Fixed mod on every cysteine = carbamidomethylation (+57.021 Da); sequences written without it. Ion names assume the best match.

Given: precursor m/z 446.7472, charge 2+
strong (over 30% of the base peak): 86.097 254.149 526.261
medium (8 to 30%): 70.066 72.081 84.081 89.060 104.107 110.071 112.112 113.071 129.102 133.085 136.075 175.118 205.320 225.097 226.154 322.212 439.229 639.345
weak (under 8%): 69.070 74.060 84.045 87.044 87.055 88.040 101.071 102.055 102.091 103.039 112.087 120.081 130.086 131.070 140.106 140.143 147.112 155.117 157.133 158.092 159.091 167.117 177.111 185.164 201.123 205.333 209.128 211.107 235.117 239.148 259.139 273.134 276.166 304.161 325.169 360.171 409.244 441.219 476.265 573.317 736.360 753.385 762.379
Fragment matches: 175.118 [y1] | 276.166 [y2] | 439.229 [y3] | 526.261 [y4] | 639.345 [y5] | 753.385 [y6] | 140.106 [b1] | 254.149 [b2] | 158.092 [y1-NH3] | 259.139 [y2-NH3] | 736.360 [y6-NH3] | 112.112 [a1] | 226.154 [a2] | 201.123 [IS internal] | 74.060 [imm(T)] | 86.097 [imm(L/I)] | 87.055 [imm(N)] | 112.087 [imm(R-NH3)] | 136.075 [imm(Y)]
Hits: {"[Delta:H(2)C(2)]-LNISYTR": "90%"}
Error: -1.8 ppm
Intensity explained: 52%
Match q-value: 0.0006
Source protein: Methylcrotonoyl-CoA carboxylase subunit alpha, mitochondrial (Mccc1, Q99MR8)
Protein's organism: Mus musculus
Measured neutral mass: 891.480 Da
Residues the ladder does not order: none

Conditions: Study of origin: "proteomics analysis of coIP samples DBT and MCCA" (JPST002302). Species sampled: Mus musculus. Experimental condition: genotype: wild type; treatment: anti-MCCA antibody pull-down. Protein digestion was performed with trypsin. Tandem mass spectra were obtained on Q Exactive by means of HCD fragmentation.